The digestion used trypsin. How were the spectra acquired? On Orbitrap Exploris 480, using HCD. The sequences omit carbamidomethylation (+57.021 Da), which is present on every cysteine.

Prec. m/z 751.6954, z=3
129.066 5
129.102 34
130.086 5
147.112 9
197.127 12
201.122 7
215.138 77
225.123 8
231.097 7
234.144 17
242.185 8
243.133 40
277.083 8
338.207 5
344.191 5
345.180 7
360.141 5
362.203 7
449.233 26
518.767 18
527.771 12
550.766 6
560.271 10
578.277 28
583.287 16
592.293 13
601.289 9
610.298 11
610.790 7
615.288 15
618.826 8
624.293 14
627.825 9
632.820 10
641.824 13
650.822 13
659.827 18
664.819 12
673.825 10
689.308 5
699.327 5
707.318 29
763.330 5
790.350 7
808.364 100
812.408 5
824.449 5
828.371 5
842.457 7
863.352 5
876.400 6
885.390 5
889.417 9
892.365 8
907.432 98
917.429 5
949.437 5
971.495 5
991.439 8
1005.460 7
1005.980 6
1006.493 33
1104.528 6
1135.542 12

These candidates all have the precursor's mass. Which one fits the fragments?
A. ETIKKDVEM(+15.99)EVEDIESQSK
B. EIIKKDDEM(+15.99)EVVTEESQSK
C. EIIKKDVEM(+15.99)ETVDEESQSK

EIIKKDDEM(+15.99)EVVTEESQSK, listed as B. Match counts for b and y ions: 9 for A, 19 for B and 11 for C.

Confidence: 99%
Peak identities: 147.112 (y(1)+), 234.144 (y(2)+), 362.203 (y(3)+), 449.233 (y(4)+), 225.123 (y(4)++), 578.277 (y(5)+), 707.318 (y(6)+), 808.364 (y(7)+), 907.432 (y(8)+), 1006.493 (y(9)+), 1135.542 (y(10)+), 885.390 (y(15)++), 949.437 (y(16)++), 1005.980 (y(17)++), 243.133 (b(2)+), 842.457 (b(7)+), 971.495 (b(8)+), 624.293 (b(10)++), 673.825 (b(11)++), 129.102 (y(1)-H2O+), 130.086 (y(1)-NH3+), 344.191 (y(3)-H2O+), 345.180 (y(3)-NH3+), 560.271 (y(5)-H2O+), 689.308 (y(6)-H2O+), 790.350 (y(7)-H2O+), 889.417 (y(8)-H2O+), 917.429 (y(16)-CH4SO++), 338.207 (b(3)-H2O+), 824.449 (b(7)-H2O+), 550.766 (b(9)-H2O++), 615.288 (b(10)-H2O++), 664.819 (b(11)-H2O++), 215.138 (a(2)+), 201.122 (internal-VT), 231.097 (internal-TE), 242.185 (internal-IK), 277.083 (internal-EM(+15.99)), 360.141 (internal-TEE)